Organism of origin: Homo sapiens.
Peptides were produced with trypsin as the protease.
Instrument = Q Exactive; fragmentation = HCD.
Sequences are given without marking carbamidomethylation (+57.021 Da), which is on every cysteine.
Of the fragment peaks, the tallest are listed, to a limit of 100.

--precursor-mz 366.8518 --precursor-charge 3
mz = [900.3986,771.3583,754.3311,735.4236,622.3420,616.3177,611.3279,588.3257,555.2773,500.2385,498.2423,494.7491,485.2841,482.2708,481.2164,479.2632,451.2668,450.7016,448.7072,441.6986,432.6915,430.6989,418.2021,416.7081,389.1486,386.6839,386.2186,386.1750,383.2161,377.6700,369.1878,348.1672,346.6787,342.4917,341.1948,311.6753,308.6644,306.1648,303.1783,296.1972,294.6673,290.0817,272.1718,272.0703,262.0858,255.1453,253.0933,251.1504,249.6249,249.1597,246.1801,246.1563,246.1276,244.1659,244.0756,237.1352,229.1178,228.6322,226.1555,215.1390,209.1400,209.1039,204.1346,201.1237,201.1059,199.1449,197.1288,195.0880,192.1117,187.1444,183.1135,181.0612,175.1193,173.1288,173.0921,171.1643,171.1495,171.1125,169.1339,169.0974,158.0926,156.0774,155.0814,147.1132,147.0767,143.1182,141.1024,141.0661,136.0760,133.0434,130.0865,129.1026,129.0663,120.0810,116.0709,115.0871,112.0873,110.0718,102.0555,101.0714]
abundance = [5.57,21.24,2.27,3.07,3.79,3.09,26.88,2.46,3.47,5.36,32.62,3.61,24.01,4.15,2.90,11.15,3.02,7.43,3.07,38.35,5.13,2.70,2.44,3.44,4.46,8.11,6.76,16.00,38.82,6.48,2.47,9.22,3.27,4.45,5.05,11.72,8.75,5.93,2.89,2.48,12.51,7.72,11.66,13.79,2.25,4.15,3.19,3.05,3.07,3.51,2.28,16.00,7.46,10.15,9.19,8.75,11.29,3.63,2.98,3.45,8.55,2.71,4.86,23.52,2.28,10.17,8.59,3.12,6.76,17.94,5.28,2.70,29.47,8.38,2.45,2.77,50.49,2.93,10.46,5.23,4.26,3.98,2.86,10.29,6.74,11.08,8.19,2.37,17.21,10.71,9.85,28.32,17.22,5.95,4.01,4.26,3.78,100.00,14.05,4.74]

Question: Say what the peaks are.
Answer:
175.1193 y1
246.1563 y2
383.2161 y3
192.1117 y3^2
498.2423 y4
249.6249 y4^2
611.3279 y5
306.1648 y5^2
771.3583 y6
900.3986 y7
450.7016 y7^2
500.2385 y8^2
199.1449 b2
158.0926 y1-NH3
481.2164 y4-NH3
754.3311 y6-NH3
377.6700 y6-NH3^2
441.6986 y7-H2O^2
171.1495 a2
201.1237 internal-VE-CO
209.1039 internal-HA
229.1178 internal-VE
253.0933 internal-DH
262.0858 internal-EC-CO
272.0703 internal-EC-H2O
290.0817 internal-EC
389.1486 internal-VEC
102.0555 imm E
110.0718 imm H
112.0873 imm R-NH3
133.0434 imm C(cam)

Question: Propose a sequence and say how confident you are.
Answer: VVECLDHAR, 99%

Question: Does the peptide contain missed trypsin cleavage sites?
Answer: Missed sites: 0.